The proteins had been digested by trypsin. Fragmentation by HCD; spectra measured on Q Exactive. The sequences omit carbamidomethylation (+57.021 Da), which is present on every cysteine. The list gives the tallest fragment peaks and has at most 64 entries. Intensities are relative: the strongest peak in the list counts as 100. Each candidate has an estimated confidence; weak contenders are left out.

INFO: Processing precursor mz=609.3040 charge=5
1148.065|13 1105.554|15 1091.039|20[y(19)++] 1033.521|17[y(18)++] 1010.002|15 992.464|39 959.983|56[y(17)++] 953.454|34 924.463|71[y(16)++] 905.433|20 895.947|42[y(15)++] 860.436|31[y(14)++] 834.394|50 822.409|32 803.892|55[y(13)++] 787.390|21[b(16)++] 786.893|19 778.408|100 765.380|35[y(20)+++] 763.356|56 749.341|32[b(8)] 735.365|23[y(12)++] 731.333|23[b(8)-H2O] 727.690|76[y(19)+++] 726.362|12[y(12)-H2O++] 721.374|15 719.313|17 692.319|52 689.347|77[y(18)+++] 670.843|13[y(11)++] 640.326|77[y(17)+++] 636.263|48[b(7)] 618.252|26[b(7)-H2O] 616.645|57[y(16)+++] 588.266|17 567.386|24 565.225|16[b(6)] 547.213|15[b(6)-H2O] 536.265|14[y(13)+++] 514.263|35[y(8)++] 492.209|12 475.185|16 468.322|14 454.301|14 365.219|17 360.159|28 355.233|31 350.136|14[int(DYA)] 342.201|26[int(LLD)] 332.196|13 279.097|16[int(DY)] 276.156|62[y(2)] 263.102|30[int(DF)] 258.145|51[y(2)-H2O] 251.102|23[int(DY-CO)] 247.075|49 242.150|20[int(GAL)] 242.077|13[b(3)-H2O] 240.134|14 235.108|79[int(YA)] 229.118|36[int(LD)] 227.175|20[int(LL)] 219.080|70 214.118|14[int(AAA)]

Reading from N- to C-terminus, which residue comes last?
It is lysine (K).

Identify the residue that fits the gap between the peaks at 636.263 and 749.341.
The step is 113.078; leucine or isoleucine (L/I) has residue mass 113.084 and matches it.

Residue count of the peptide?
Peptide length = 28 residues.

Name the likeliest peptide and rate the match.
GSDYAAALLDFAGALHELAETRHELDEK
Confidence: 99%